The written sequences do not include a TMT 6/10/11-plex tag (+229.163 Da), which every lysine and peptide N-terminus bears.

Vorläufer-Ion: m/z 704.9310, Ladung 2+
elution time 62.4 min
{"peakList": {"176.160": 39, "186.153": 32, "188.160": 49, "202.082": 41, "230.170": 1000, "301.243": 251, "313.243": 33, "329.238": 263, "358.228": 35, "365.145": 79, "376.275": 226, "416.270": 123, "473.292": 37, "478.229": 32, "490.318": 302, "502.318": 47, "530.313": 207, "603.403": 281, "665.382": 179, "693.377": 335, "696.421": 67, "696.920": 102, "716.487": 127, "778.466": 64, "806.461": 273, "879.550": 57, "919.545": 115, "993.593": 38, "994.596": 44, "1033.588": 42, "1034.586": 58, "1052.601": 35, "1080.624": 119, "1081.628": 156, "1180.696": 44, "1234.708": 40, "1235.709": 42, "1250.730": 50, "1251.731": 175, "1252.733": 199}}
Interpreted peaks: 202.082 internal-SN; 230.170 intact tag; 301.243 a(1); 329.238 b(1); 365.145 internal-SNY; 376.275 y(1); 416.270 b(2); 473.292 y(2)-NH3; 478.229 internal-SNYI; 490.318 y(2); 502.318 a(3); 530.313 b(3); 603.403 y(3); 665.382 a(4); 693.377 b(4); 696.421 parent-NH3 2+; 696.920 parent-NH3 2+ iso1; 716.487 y(4); 778.466 a(5); 806.461 b(5); 879.550 y(5); 919.545 b(6); 993.593 y(6); 994.596 y(6) iso1; 1033.588 b(7); 1080.624 y(7); 1081.628 y(7) iso1
Candidate: VSNYIINK
Assignment confidence: 99%
Modified residues: only the fixed ones
Formula: C59[13C]8H111N13[15N]2O17
Calculated mass: 1407.8491 Da
Precursor error: -1.2 ppm
Matched intensity: 85%
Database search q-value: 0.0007
Protein match: Adapter molecule Crk (Crk, Q9XYM0)
Position in protein: 57-64
Organism: Drosophila melanogaster
Residues the ladder does not order: none

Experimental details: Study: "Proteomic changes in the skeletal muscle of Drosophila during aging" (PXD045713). The sample is from Drosophila melanogaster. Conditions of this sample: run type: fraction series; strain: w1118; material: thorax (skeletal muscle), male; mixed conditions: age 1 week and 8 weeks; fraction: 7. The proteins were cleaved with trypsin. The measurements used Orbitrap Fusion as the mass spectrometer and HCD for fragmentation.